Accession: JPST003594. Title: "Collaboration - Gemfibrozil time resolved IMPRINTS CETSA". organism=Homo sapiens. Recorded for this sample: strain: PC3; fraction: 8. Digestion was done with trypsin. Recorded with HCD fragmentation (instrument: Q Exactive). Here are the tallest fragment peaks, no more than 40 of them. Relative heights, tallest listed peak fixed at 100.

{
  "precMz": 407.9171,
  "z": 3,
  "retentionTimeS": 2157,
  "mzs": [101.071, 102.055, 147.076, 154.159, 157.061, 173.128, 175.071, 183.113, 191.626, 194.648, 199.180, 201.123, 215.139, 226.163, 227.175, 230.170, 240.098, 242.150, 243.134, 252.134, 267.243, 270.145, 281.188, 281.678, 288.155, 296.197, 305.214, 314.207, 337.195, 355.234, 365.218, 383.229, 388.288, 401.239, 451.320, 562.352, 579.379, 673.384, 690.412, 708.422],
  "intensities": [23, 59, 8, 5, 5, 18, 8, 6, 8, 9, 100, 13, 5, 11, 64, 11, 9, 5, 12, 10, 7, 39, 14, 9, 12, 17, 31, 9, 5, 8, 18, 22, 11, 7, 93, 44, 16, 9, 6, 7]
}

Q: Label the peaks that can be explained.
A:
y1: 451.320
y1++: 226.163
y2: 579.379
y3: 708.422
b2: 227.175
b3: 314.207
b4: 401.239
y2-NH3: 562.352
y2-NH3++: 281.678
y3-H2O: 690.412
b3-H2O: 296.197
b4-H2O: 383.229
a2: 199.180
int SS-CO: 147.076
int SS-H2O: 157.061
int IS-CO: 173.128
int SS: 175.071
int IS-H2O: 183.113
int IS: 201.123
int IE-CO: 215.139
int IE: 243.134
int ISS-H2O: 270.145
int ISS: 288.155
imm. Q: 101.071
imm. E: 102.055
tag ion: 305.214

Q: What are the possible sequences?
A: IISSIEQK(+304.21) (confidence 99%)

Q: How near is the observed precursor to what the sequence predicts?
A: m/z (calc) = 407.9173; error = -0.5 ppm.

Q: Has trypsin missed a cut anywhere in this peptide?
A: Missed sites: 0.

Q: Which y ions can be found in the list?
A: y1, y2 and y3.

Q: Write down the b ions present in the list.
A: b2, b3 and b4.